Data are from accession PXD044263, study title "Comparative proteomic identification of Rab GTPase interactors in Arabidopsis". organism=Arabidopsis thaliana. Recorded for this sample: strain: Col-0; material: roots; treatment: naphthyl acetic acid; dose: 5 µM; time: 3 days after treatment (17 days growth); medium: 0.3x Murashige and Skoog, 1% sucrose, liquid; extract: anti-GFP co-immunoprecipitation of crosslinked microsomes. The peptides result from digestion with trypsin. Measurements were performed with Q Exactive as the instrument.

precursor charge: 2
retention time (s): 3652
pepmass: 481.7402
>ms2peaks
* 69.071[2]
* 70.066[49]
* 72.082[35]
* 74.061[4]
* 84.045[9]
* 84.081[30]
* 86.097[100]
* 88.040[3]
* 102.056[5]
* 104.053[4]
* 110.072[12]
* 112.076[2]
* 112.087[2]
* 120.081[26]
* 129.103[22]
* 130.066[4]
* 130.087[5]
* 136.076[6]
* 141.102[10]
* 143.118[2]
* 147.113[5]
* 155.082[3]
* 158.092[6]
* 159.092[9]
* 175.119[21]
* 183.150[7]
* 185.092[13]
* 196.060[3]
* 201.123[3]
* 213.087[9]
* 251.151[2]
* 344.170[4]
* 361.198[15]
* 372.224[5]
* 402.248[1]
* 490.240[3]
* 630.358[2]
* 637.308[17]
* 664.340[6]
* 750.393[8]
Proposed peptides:
- DPIFEWR: 99%
Modifications: none | Chemical formula: C46H63N11O12 | Precursor error: +0.1 ppm | Explained intensity: 63% | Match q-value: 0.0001 | Observed mass: 961.466 Da
Ions assigned: {"P immonium": 70.066, "E-H2O immonium": 84.045, "L/I immonium": 86.097, "a1": 88.040, "E immonium": 102.056, "R-NH3 immonium": 112.087, "F immonium": 120.081, "y1-NH3": 158.092, "W immonium": 159.092, "y1": 175.119, "a2": 185.092, "b2": 213.087, "y2-NH3": 344.170, "y2": 361.198, "y3": 490.240, "y4": 637.308, "y5": 750.393}